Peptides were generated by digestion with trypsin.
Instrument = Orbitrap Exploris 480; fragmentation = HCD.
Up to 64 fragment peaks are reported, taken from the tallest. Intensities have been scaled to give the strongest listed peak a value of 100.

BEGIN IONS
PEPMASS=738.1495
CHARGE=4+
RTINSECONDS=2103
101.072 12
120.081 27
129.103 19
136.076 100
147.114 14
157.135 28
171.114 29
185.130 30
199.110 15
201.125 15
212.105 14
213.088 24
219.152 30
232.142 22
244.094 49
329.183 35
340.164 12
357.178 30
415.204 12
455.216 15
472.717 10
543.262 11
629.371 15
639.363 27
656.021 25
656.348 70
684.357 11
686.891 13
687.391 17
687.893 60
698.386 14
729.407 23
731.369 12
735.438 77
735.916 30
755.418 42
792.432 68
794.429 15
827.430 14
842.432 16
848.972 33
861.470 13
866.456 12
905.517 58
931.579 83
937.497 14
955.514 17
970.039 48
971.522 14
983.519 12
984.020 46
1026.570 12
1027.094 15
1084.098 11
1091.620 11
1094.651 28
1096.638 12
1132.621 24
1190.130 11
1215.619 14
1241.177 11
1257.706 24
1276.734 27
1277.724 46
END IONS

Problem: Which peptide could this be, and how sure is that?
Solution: AGDIITDPDIEILNPDLKIATLDRDGR 99%

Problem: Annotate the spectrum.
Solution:
| m/z | ion |
|---|---|
| 101.072 | a2 |
| 232.142 | y2 |
| 244.094 | b3 |
| 329.183 | a4 |
| 357.178 | b4 |
| 455.216 | internal PDIE |
| 629.371 | y11^2+ |
| 686.891 | y12^2+ |
| 687.391 | y12^2+ M+1 |
| 755.418 | y20^3+ |
| 792.432 | y14^2+ |
| 827.430 | y22^3+ |
| 848.972 | y15^2+ |
| 905.517 | y16^2+ |
| 970.039 | y17^2+ |
| 1026.570 | y18^2+ |
| 1084.098 | y19^2+ |
| 1132.621 | y20^2+ |
| 1190.130 | y21^2+ |
Probable second peptide in the scan: LAEADIASAIYYPVPLHLQK, 3+, precursor 738.08. Ions: y1 147.114, b2 185.130, b7 684.357, b9 842.432, y8 931.579, b10 955.514, y10 1257.706